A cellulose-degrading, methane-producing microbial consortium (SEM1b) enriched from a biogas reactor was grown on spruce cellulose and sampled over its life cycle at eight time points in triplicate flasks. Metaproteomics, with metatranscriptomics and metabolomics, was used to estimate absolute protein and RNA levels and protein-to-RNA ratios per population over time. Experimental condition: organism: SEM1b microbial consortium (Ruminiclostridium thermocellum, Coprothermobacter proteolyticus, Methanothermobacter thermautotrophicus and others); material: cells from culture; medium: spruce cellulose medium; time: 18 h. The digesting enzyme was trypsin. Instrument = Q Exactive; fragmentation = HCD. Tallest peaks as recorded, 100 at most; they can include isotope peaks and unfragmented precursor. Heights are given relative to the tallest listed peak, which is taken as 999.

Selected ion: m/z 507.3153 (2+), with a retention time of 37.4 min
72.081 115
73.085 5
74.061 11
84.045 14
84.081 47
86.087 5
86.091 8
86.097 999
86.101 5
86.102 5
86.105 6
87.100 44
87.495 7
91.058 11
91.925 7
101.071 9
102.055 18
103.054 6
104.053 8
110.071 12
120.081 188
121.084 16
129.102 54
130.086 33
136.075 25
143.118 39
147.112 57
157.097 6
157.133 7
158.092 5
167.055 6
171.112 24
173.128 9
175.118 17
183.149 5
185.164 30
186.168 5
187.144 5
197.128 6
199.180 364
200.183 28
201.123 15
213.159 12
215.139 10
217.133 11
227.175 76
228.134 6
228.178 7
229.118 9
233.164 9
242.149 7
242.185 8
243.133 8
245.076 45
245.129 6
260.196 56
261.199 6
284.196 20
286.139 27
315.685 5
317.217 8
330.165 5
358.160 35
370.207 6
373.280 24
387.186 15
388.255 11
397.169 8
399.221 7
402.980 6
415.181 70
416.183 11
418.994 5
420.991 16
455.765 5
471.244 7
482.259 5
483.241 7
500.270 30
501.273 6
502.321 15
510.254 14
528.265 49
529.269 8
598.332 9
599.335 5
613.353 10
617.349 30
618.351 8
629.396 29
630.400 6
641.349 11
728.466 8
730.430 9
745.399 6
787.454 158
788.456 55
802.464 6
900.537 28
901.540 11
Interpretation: ILGLEDLLK [high]
Formula: C47H84N10O14 | Monoisotopic mass: 1012.6168 Da | Error: -0.8 ppm | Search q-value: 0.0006 | Observed mass: 1012.616 Da | Residues whose order the peaks leave open: E5-D6
Explained peaks: imm(E-H2O) = 84.045 | imm(K-NH3) = 84.081 | imm(L/I) = 86.097 | imm(E) = 102.055 | y1-H2O = 129.102 | y1-NH3 = 130.086 | internal LG-CO = 143.118 | y1 = 147.112 | internal LG = 171.112 | a2 = 199.180 | a2 isotope = 200.183 | internal DL-CO = 201.123 | internal LE-CO = 215.139 | b2 = 227.175 | b2 isotope = 228.178 | internal DL = 229.118 | y2-H2O = 242.185 | internal LE = 243.133 | internal ED = 245.076 | y2 = 260.196 | y2 isotope = 261.199 | b3 = 284.196 | internal LED = 358.160 | y3 = 373.280 | internal GLED = 415.181 | internal GLED isotope = 416.183 | internal LEDL = 471.244 | a6 = 613.353 | y5 = 617.349 | y5 isotope = 618.351 | b6 = 641.349 | y6 = 730.430 | y7 = 787.454 | y7 isotope = 788.456 | y8 = 900.537 | y8 isotope = 901.540